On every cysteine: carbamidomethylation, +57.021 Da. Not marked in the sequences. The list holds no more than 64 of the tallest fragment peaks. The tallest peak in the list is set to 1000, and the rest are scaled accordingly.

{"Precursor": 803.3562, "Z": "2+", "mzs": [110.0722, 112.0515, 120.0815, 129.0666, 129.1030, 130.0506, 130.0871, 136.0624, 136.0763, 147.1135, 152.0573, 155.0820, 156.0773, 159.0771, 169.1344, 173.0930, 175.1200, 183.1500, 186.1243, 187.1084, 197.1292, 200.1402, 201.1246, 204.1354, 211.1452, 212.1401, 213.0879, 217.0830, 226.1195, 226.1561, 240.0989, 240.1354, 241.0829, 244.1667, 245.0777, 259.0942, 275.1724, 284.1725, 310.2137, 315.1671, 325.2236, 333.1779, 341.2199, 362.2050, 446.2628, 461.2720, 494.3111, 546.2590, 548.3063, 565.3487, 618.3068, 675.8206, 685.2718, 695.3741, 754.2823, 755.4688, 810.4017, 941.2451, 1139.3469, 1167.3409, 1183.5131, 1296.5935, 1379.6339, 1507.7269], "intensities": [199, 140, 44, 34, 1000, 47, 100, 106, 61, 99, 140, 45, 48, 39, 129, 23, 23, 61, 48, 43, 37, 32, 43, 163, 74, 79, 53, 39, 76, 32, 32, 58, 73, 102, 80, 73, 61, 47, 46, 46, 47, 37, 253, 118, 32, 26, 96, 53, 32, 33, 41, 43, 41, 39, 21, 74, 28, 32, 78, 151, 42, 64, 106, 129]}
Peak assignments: 147.1135 = y1 +K; 204.1354 = y2 +G; 275.1724 = y3 +A; 362.2050 = y4 +S; 461.2720 = y5 +V; 548.3063 = y6 +S; 695.3741 = y7 +F; 810.4017 = y8 +D; 1183.5131 = y11 +DEE; 1296.5935 = y12 +I; 129.1030 = y1-H2O; 130.0871 = y1-NH3; 186.1243 = y2-H2O; 187.1084 = y2-NH3; 1379.6339 = y13-H3PO4; 212.1401 = b2-H3PO4; 325.2236 = b3-H3PO4; 315.1671 = internal VSAG; 120.0815 = imm F
Top candidate: KT[Phospho]IDEEDFSVSAGK (secure)
Modified residues: phosphorylation on T2
Theoretical neutral mass: 1604.6971 Da
Precursor mass error: +0.5 ppm
Cleavages seen: 10 of 13
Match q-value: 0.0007
Protein match: Uncharacterized protein (A0A913YK70)
Organism: Exaiptasia diaphana

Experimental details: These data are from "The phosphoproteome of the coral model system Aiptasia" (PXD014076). The analysed material came from Exaiptasia diaphana. Phosphoproteomics of the sea anemone Aiptasia comparing aposymbiotic (symbiont-free) and symbiotic anemones. Experimental condition: material: whole anemones; extract: TiO2 phosphopeptide enrichment after high pH fractionation. Proteins were proteolysed with trypsin. Fragment peaks have been charge-reduced to 1+ wherever their charge could be determined.